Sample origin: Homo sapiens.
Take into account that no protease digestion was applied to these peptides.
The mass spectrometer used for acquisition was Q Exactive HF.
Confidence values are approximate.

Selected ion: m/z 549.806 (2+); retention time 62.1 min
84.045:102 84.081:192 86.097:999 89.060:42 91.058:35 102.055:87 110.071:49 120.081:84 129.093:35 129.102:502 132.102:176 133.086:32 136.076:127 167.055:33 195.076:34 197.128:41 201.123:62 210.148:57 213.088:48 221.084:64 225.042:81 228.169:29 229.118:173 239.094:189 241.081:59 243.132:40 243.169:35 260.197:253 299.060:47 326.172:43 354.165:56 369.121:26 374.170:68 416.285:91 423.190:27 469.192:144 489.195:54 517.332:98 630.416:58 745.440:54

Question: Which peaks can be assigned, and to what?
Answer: y1 at 132.102; y2 at 260.197; y4 at 416.285; y5 at 517.332; y6 at 630.416; y7 at 745.440; b2 at 241.081; b3 at 354.165; b4 at 469.192; y2-NH3 at 243.169; a1 at 84.045; a2 at 213.088; a3 at 326.172; int(ID-CO) at 201.123; int(VK) at 228.169; int(ID) at 229.118; int(EI) at 243.132; imm. K-NH3 at 84.081; imm. L/I at 86.097; imm. E at 102.055

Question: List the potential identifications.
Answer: [-17.0265]-QEIDLTGVKL (0.99)

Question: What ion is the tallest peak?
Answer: Peak at m/z 86.097, assigned imm. L/I: the immonium ion of leucine or isoleucine.